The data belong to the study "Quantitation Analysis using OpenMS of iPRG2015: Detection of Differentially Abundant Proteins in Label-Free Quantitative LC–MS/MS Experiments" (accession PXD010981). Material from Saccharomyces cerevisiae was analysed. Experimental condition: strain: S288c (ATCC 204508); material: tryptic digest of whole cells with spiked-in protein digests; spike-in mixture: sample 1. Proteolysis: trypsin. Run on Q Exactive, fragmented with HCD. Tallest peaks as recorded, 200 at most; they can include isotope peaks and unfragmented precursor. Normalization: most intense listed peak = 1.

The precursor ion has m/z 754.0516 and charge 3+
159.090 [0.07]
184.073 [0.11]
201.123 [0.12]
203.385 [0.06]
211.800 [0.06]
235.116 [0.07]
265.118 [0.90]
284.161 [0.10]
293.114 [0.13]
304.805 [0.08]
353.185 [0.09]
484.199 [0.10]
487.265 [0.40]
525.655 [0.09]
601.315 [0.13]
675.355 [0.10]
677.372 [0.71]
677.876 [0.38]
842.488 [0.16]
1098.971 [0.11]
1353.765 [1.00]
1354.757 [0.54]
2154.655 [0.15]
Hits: {"YEGDESLIPSVLDLKNPGWK": "90%"}
Mass error: -4.1 ppm
Organism: Saccharomyces cerevisiae
Peak identities:
* 487.265 = y4
* 601.315 = y5
* 842.488 = y7
* 1353.765 = y12
* 677.372 = y12²⁺
* 293.114 = b2
* 265.118 = a2
* 201.123 = internal SL
* 284.161 = internal PSV
* 159.090 = immonium W
* 677.876 = y12²⁺ iso1
* 1354.757 = y12 iso1